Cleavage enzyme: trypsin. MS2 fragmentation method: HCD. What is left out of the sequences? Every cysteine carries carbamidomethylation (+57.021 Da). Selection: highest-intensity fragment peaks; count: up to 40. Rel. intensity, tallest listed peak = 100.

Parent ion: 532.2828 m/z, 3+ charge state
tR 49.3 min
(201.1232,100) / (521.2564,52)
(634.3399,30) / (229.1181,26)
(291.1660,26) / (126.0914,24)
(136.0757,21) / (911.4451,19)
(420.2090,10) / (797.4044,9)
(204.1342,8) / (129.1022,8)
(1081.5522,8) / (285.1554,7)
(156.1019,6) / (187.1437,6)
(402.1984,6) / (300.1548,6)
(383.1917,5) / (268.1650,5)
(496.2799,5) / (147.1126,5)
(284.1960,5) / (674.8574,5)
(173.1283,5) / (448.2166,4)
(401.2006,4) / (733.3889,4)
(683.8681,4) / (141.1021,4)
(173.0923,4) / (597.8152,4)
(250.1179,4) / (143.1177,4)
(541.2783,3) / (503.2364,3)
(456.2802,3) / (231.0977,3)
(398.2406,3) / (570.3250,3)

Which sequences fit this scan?
DIATLK[Acetyl]NYITESGK, fairly confident, 90%

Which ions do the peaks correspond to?
147.1126 -> y1 | 204.1342 -> y2 | 291.1660 -> y3 | 420.2090 -> y4 | 521.2564 -> y5 | 634.3399 -> y6 | 797.4044 -> y7 | 911.4451 -> y8 | 1081.5522 -> y9 | 541.2783 -> y9(2+) | 597.8152 -> y10(2+) | 683.8681 -> y12(2+) | 229.1181 -> b2 | 300.1548 -> b3 | 401.2006 -> b4 | 129.1022 -> y1-18 | 402.1984 -> y4-18 | 674.8574 -> y12-18(2+) | 383.1917 -> b4-18 | 496.2799 -> b5-18 | 201.1232 -> a2 | 173.0923 -> int. AT | 231.0977 -> int. TE | 284.1960 -> int. LK[Acetyl] | 285.1554 -> int. K[Acetyl]N | 398.2406 -> int. LK[Acetyl]N | 448.2166 -> int. K[Acetyl]NY | 456.2802 -> int. ATLK[Acetyl] | 126.0914 -> imm K(ac)-17 | 136.0757 -> imm Y | 143.1177 -> imm K(ac)

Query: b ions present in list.
b2, b3 and b4.

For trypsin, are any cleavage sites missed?
No, none.